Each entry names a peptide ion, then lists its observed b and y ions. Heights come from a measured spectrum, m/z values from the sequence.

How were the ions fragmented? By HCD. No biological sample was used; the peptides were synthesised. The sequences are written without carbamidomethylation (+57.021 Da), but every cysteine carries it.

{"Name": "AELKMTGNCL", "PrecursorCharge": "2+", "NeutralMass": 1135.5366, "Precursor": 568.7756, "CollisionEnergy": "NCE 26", "msms": [[132.102,56,"y1"],[201.087,100,"b2"],[292.133,69,"y2"],[674.354,35,"b6"],[823.380,29,"y7"],[845.419,59,"b8"],[936.464,89,"y8"]]}

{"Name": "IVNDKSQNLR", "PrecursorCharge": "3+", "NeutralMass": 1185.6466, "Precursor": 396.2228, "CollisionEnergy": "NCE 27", "msms": [[175.119,44,"y1"],[213.160,9,"b2"],[373.219,21,"y6^2"],[430.733,20,"y7^2"],[487.754,100,"y8^2"],[530.305,15,"y4"],[537.289,64,"y9^2"],[617.337,58,"y5"],[745.432,12,"y6"]]}

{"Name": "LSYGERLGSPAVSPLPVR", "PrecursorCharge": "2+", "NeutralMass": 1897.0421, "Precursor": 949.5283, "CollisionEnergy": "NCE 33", "msms": [[175.119,88,"y1"],[201.123,11,"b2"],[371.240,34,"y3"],[566.293,7,"b11^2"],[581.377,31,"y5"],[615.828,7,"b12^2"],[659.344,5,"b13^2"],[668.409,34,"y6"],[674.907,67,"y13^2"],[706.352,32,"b6"],[707.870,6,"b14^2"],[767.477,10,"y7"],[767.939,9,"y15^2"],[849.470,14,"y16^2"],[935.567,87,"y9"],[963.489,17,"b9"],[1022.599,28,"y10"],[1079.621,100,"y11"],[1131.579,13,"b11"],[1192.705,68,"y12"],[1230.648,18,"b12"],[1317.680,43,"b13"],[1527.817,44,"b15"],[1723.938,15,"b17"]]}

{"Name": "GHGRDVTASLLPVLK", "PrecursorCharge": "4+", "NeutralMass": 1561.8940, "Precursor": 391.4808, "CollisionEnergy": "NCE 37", "msms": [[147.113,89,"y1"],[195.088,28,"b2"],[228.663,33,"y4^2"],[260.197,100,"y2"],[262.122,16,"b5^2"],[311.656,7,"b6^2"],[359.265,26,"y3"],[362.180,37,"b7^2"],[397.699,30,"b8^2"],[408.210,5,"b4"],[441.215,20,"b9^2"],[456.318,76,"y4"],[523.237,12,"b5"],[622.306,7,"b6"],[723.353,12,"b7"],[794.390,22,"b8"],[881.422,33,"b9"]]}

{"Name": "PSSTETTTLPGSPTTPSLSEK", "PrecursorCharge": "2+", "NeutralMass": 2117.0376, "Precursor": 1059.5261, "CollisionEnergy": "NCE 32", "msms": [[147.113,2,"y1"],[185.092,5,"b2"],[272.124,4,"b3"],[276.155,1,"y2"],[363.187,9,"y3"],[373.172,6,"b4"],[476.271,2,"y4"],[502.214,17,"b5"],[563.304,2,"y5"],[603.262,13,"b6"],[660.356,60,"y6"],[704.310,3,"b7"],[761.404,10,"y7"],[805.357,4,"b8"],[873.444,1,"y17^2"],[918.441,5,"b9"],[959.504,27,"y9"],[1046.536,7,"y10"],[1072.516,2,"b11"],[1103.558,6,"y11"],[1200.611,100,"y12"],[1313.695,8,"y13"],[1414.742,6,"y14"],[1515.790,5,"y15"],[1616.838,2,"y16"]]}

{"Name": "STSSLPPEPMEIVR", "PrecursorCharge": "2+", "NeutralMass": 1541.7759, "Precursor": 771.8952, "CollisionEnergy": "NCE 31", "msms": [[175.119,2,"y1"],[189.087,6,"b2"],[274.187,1,"y2"],[276.119,1,"b3"],[363.151,3,"b4"],[387.271,2,"y3"],[476.235,2,"b5"],[485.755,6,"y8^2"],[516.314,1,"y4"],[534.281,74,"y9^2"],[573.288,1,"b6"],[590.823,1,"y10^2"],[647.354,1,"y5"],[744.407,17,"y6"],[873.450,3,"y7"],[970.503,17,"y8"],[1067.555,100,"y9"],[1180.639,2,"y10"],[1267.672,1,"y11"],[1354.703,1,"y12"]]}

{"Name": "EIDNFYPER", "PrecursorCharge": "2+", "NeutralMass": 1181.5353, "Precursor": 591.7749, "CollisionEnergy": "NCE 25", "msms": [[175.119,6,"y1"],[243.134,9,"b2"],[282.642,1,"y4^2"],[304.162,3,"y2"],[356.177,1,"y5^2"],[358.161,2,"b3"],[401.214,100,"y3"],[413.198,1,"y6^2"],[470.712,1,"y7^2"],[472.204,2,"b4"],[527.254,1,"y8^2"],[564.278,58,"y4"],[619.272,6,"b5"],[711.346,20,"y5"],[782.336,1,"b6"],[825.389,11,"y6"],[940.416,39,"y7"],[1053.500,1,"y8"]]}

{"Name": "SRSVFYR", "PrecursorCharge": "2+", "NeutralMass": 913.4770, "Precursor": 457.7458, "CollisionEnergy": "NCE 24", "msms": [[175.119,91,"y1"],[244.140,24,"b2"],[289.158,2,"b5^2"],[331.172,7,"b3"],[338.182,10,"y2"],[370.690,1,"b6^2"],[414.230,8,"y6^2"],[430.241,16,"b4"],[485.251,27,"y3"],[577.309,61,"b5"],[584.319,18,"y4"],[671.351,100,"y5"],[740.373,73,"b6"]]}